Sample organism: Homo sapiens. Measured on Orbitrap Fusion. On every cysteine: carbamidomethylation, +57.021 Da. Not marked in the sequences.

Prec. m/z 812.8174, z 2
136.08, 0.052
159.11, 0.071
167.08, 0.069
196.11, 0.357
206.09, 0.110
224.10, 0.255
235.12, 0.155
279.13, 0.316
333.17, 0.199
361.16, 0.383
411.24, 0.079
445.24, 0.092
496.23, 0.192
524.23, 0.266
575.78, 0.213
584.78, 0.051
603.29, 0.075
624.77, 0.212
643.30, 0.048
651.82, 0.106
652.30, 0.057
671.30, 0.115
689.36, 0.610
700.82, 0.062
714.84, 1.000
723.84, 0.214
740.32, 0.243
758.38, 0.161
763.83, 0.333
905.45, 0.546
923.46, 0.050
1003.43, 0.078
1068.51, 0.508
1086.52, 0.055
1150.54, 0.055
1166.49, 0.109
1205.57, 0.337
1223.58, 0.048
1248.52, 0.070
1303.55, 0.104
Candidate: GS(ph)PHYFS(ph)PFR(+10)PY
Probability: 0.99
PTMs: phosphorylation on S2, phosphorylation on S7 and a heavy SILAC label on R10
Chemical formula: C65[13C]6H93N13[15N]4O23P2
Mass error: +0.9 ppm
Matched intensity: 62%
Backbone bonds with an ion: 6 of 11
Protein: Serine/arginine-rich splicing factor 9 (SRSF9, Q13242)
Residues: 210-221
Precursor neutral mass: 1623.620 Da
Order taken from the database: G1-P3, F6-S7, P8-F9, P11-Y12
Ions assigned: y2 = 279.13, y3 = 445.24, y5 = 689.36, y7 = 1003.43, y8 = 1166.49, y9 = 1303.55, y6-H3PO4 = 758.38, y7-H3PO4 = 905.45, y8-H3PO4 = 1068.51, y9-H3PO4 = 1205.57, y9-H3PO4^2+ = 603.29, y10-H3PO4^2+ = 651.82, b3-H3PO4 = 224.10, b4-H3PO4 = 361.16, b5-H3PO4 = 524.23, b6-H3PO4 = 671.30, b10-H3PO4 = 1248.52, b10-H3PO4^2+ = 624.77, precursor-H3PO4^2+ = 763.83, int PH = 235.12, int PFR(+10) = 411.24, imm(Y) = 136.08